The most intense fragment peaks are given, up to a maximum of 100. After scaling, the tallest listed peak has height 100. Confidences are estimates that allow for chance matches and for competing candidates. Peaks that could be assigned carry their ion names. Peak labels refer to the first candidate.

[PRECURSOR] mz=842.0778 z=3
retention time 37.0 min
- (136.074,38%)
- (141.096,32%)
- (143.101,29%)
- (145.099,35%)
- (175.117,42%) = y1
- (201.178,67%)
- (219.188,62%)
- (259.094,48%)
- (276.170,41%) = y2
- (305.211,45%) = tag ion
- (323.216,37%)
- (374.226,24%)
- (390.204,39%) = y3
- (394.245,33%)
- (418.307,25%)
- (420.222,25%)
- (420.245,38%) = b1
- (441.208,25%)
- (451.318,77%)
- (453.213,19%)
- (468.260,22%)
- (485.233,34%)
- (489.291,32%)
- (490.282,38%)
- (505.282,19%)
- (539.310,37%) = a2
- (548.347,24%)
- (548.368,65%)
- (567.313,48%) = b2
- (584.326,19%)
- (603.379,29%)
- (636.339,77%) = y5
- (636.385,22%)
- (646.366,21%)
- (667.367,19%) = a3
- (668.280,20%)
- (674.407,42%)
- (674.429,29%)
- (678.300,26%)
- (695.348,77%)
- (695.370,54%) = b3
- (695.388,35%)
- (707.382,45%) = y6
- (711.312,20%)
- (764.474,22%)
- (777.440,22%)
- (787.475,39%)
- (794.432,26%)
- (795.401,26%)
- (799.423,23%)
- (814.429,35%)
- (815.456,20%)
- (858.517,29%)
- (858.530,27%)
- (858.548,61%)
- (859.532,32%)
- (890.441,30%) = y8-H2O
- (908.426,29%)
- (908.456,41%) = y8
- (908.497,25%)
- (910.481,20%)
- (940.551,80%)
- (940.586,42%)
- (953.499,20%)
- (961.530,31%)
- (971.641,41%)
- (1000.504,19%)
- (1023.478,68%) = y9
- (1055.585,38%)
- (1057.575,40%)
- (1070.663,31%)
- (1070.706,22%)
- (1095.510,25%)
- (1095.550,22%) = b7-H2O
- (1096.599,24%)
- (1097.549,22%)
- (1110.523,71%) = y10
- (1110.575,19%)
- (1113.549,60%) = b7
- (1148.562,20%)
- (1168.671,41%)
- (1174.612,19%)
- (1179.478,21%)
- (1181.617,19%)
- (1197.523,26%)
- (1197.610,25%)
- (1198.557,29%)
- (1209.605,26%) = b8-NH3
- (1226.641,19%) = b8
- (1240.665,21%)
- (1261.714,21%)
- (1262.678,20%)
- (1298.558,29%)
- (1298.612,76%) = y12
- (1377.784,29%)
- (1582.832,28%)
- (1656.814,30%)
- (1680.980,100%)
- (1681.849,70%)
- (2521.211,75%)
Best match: [+304.2054]-DFQFPSSLTSSDNSAFVNTR, firm
Mods: an iTRAQ 8-plex tag on the N-terminus
Theoretical neutral mass: 2523.2185 Da
Error: -2.7 ppm
Bonds covered: 13 of 19
Measured neutral mass: 2523.212 Da
Residues whose order the peaks leave open: F4-S7, T9-S10, N13-S14, F16-V17

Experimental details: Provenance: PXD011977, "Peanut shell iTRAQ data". Material from Arachis hypogaea was analysed. Recorded for this sample: run type: fraction series; material: shell; extract: high-pH reversed-phase peptide fraction; itraq channels: mixed treatment conditions. Digestion protease: trypsin. Instrument of acquisition: TripleTOF 5600.